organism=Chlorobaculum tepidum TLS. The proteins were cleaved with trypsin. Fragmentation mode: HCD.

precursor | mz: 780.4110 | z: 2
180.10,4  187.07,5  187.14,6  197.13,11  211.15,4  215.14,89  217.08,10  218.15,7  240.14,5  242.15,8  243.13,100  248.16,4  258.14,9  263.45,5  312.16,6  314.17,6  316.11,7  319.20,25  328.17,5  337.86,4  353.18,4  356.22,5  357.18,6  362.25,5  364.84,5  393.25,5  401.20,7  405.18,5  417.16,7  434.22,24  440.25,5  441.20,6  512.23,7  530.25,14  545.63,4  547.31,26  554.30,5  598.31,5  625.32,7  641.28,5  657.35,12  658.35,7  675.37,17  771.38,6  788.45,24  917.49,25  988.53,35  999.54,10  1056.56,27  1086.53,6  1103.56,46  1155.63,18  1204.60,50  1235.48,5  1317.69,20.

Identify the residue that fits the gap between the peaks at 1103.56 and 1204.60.
The observed gap, 101.04, agrees with the residue mass of threonine (T), 101.05.

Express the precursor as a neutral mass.
1558.807 Da [(m/z − 1.00728) × 2].

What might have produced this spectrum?
LELTDAELQLDTAK, probability 99%

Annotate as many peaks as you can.
* 218.15 = y2+ +AK
* 319.20 = y3+ +T
* 434.22 = y4+ +D
* 547.31 = y5+ +L
* 675.37 = y6+ +Q
* 788.45 = y7+ +L
* 917.49 = y8+ +E
* 988.53 = y9+ +A
* 1103.56 = y10+ +D
* 1204.60 = y11+ +T
* 1317.69 = y12+ +L
* 243.13 = b2+ +LE
* 356.22 = b3+ +L
* 657.35 = y6-H2O+
* 658.35 = y6-NH3+
* 1086.53 = y10-NH3+
* 625.32 = b6-H2O+
* 215.14 = a2+
* 187.07 = internal DA
* 217.08 = internal TD
* 242.15 = internal LQ
* 314.17 = internal AEL
* 316.11 = internal DAE
* 357.18 = internal QLD
* 401.20 = internal LTDA
* 417.16 = internal TDAE
Another precursor seems to contribute: SGLM[+15.9949]VGGGAIFGPQPR (2+, m/z 780.40): b3+ 258.14, b4+ 405.18, y5+ 554.30, y10+ 999.54, y11+ 1056.56, y12+ 1155.63